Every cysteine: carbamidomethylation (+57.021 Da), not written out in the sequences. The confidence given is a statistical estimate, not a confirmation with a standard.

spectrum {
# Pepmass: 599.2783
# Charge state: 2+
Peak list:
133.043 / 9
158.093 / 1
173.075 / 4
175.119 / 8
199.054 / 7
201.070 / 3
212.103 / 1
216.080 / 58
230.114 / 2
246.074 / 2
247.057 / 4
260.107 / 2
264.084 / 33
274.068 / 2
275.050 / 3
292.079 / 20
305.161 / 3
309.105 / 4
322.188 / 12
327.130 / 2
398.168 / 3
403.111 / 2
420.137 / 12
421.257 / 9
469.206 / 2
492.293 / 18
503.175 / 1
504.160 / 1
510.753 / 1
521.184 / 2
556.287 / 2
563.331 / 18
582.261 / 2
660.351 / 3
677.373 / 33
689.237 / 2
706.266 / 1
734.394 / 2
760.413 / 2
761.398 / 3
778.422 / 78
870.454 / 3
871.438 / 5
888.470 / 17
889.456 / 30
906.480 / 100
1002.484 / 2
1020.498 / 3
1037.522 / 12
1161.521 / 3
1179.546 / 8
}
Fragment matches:
mz,ion
133.04,a1
158.09,y1-NH3
175.12,y1
212.10,internal-QT-H2O
230.11,internal-QT
260.11,internal-MQ
264.08,a2
274.07,b2-H2O
292.08,b2
305.16,y2-NH3
322.19,y2
403.11,b3-NH3
420.14,b3
421.26,y3
492.29,y4
503.18,b4-H2O
504.16,b4-NH3
510.75,y9-NH3++
521.18,b4
563.33,y5
660.35,y6-NH3
677.37,y6
689.24,b6-NH3
706.27,b6
760.41,y7-H2O
761.40,y7-NH3
778.42,y7
888.47,y8-H2O
889.46,y8-NH3
906.48,y8
1020.50,y9-NH3
1037.52,y9
Match: CMQTNAAVFR - 99%
PTMs: only the fixed ones | Chemical formula: C49H80N16O15S2 | Calculated mass: 1196.5430 Da | Error: -0.8 ppm | Cleavages seen: 9 of 9 | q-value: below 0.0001 | Species: Trichoplusia ni | Observed mass: 1196.542 Da | Order not shown by the fragments: none

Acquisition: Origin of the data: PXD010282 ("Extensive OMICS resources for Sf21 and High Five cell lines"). Species in the dataset: Spodoptera frugiperda and Trichoplusia ni. Peptides were produced with trypsin as the protease. The software merged each recognised isotope cluster into one peak at charge 1.